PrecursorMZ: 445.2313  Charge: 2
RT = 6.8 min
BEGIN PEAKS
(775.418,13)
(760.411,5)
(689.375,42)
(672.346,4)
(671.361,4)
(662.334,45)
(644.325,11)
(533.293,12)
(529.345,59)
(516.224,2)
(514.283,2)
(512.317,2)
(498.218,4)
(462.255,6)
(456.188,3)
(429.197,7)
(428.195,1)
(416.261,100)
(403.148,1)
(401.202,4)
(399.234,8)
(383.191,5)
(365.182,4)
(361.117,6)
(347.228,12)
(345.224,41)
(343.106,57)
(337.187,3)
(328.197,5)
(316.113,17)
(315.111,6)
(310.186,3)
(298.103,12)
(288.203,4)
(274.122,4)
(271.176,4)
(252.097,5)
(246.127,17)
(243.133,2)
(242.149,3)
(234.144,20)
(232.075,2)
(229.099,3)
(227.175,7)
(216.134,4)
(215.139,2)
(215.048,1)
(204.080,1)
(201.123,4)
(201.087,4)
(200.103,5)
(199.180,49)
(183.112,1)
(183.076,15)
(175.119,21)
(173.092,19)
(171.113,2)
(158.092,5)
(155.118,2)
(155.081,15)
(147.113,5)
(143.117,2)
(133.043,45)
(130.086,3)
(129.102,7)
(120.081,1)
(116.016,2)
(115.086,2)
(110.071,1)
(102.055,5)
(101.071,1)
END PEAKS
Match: EAC[Carbamidomethyl]LAGLR
Certainty: almost certain
Could also be: nothing close
Calculated mass: 888.4487 Da
Error: -0.8 ppm
Backbone bonds with an ion: 7 of 7
Residues whose order the peaks leave open: none
Marked peaks:
y1	175.119
y2	288.203
y3	345.224
y4	416.261
y5	529.345
y6	689.375
y7	760.411
b2	201.087
b3	361.117
y1-NH3	158.092
y2-NH3	271.176
y3-NH3	328.197
y4-NH3	399.234
y5-NH3	512.317
y6-NH3	672.346
b2-H2O	183.076
b3-H2O	343.106
b4-H2O	456.188
a1	102.055
a2	173.092
int GL-CO	143.117
int GL	171.113
int AC[Carbamidomethyl]-CO	204.080
int AC[Carbamidomethyl]	232.075
int LAG	242.149
int C[Carbamidomethyl]L-CO	246.127
int C[Carbamidomethyl]L	274.122
imm C(cam)	133.043
Looks chimeric with: LIEADISK, 2+, precursor 444.76. Ions: y1 147.113, b2 227.175, y2 234.144, y3 347.228, y4 462.255, y5 533.293, y6 662.334, y7 775.418

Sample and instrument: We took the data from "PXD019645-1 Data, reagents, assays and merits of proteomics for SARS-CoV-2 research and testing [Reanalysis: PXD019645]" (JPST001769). Proteolysis was carried out with trypsin. The mass spectrometer used for acquisition was Orbitrap Fusion Lumos.